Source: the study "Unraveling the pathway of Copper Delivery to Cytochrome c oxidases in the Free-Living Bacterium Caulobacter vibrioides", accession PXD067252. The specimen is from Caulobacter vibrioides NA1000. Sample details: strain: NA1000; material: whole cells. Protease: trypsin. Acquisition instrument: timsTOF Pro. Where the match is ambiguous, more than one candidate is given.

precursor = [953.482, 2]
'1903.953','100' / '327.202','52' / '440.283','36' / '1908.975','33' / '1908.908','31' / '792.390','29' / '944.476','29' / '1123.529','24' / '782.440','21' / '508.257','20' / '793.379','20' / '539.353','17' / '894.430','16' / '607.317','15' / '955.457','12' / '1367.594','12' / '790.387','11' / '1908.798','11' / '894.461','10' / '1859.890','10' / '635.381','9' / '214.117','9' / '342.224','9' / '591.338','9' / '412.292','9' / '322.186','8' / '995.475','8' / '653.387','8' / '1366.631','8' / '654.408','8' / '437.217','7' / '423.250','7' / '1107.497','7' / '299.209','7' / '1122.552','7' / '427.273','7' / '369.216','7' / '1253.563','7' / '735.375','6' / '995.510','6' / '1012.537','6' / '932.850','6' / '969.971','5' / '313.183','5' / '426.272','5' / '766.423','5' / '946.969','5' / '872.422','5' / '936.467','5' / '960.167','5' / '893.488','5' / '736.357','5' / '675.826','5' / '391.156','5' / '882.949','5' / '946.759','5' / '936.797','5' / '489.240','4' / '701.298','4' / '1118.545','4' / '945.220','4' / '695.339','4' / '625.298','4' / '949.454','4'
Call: VNLIVNEETTGQ[Deamidated]VADFR - very likely
Molecular formula: C82H132N22O30 | Monoisotopic mass: 1904.9480 Da | Bonds covered: 14 of 16 | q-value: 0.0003 | Species: Caulobacter vibrioides | Observed mass: 1904.949 Da
Peak labels: 214.117 (b2), 299.209 (a3), 322.186 (y2), 327.202 (b3), 412.292 (a4), 437.217 (y3), 440.283 (b4), 489.240 (y9-H2O 2+), 508.257 (y4), 539.353 (b5), 607.317 (y5), 635.381 (b6-H2O), 653.387 (b6), 736.357 (y6), 782.440 (b7), 790.387 (y14 2+), 793.379 (y7), 894.430 (y8), 894.461 (b8-NH3), 944.476 (prec-H2O 2+), 995.475 (y9), 995.510 (b9-NH3), 1012.537 (b9), 1107.497 (y10-NH3), 1253.563 (y11), 1367.594 (y12)